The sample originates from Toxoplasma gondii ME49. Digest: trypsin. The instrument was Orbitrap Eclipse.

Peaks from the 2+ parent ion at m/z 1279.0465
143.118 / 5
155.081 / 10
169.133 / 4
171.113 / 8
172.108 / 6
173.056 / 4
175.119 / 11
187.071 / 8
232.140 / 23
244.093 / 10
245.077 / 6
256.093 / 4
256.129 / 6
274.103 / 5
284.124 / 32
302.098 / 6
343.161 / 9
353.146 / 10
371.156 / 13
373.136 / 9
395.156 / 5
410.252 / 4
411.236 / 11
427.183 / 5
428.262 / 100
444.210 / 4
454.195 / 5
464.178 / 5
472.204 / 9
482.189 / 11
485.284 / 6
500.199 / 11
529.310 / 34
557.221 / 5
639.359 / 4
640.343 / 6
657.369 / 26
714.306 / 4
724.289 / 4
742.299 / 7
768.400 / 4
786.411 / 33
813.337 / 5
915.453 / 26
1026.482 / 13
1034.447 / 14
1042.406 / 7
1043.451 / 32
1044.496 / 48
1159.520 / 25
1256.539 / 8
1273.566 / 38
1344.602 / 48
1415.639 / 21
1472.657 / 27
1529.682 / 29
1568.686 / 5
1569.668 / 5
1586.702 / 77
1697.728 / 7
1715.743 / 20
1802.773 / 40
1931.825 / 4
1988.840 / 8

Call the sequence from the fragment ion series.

Converting the precursor at m/z 1279.0465 (2+) to neutral mass gives 2556.078 Da.

Reading the y ions from the C-terminus, with water plus a proton (19.018) as the start:
y1 175.119: +156.101 = R
y2 232.140: +57.021 = G
y4 428.262: +196.122 = a mass that would fit P + V
y5 529.310: +101.048 = T
y6 657.369: +128.059 = Q
y7 786.411: +129.042 = E
y8 915.453: +129.042 = E
y9 1044.496: +129.043 = E
y10 1159.520: +115.024 = D
y11 1273.566: +114.046 = N
y12 1344.602: +71.036 = A
y13 1415.639: +71.037 = A
y14 1472.657: +57.018 = G
y15 1529.682: +57.025 = G
y16 1586.702: +57.020 = G
y17 1715.743: +129.041 = E
y18 1802.773: +87.030 = S
y19 1931.825: +129.052 = E
y20 1988.840: +57.015 = G
How far from the last y ion to MH+? 568.25 = an unread stretch

b ladder, read from the N-terminal end, beginning with a proton (1.007):
b2 171.113: +170.106 = a mass that would fit A + V, or G + L/I
b4 343.161: +172.048 = a mass that would fit D + G
b5 472.204: +129.043 = E

The complement of y 1988.840 lies 97.05 from b 472.204: P

From these steps alone: <170.106><172.048>EPGESEGGGAANDEEEQT<196.122>GR.

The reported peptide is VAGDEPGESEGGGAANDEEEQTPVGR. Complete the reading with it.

- VA: calculated 170.106, observed 170.106
- GD: calculated 172.048, observed 172.048
- PV: calculated 196.121, observed 196.122
Calculated mass 2556.085 Da; observed 2556.078 Da.

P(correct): 99%
Labelled peaks: a2 143.118, int. PG 155.081, b2 171.113, int. GD 173.056, y1 175.119, int. GE 187.071, y2 232.140, int. AGD 244.093, int. DE 245.077, int. GES-18 256.093, int. GES 274.103, int. EPG 284.124, int. GDE 302.098, b4 343.161, int. PGES 371.156, int. AGDE 373.136, y4-18 410.252, y4-17 411.236, y4 428.262, a5 444.210, b5-18 454.195, b5 472.204, int. PGESE 500.199, y5 529.310, int. PGESEG 557.221, y6-18 639.359, y6-17 640.343, y6 657.369, y7-18 768.400, y7 786.411, y8 915.453, y9-18 1026.482, y21-18^2 1034.447, y21^2 1043.451, y9 1044.496, y10 1159.520, y11-17 1256.539, y11 1273.566, y12 1344.602, y13 1415.639, y14 1472.657, y15 1529.682, y16-18 1568.686, y16-17 1569.668, y16 1586.702, y17-18 1697.728, y17 1715.743, y18 1802.773, y19 1931.825, y20 1988.840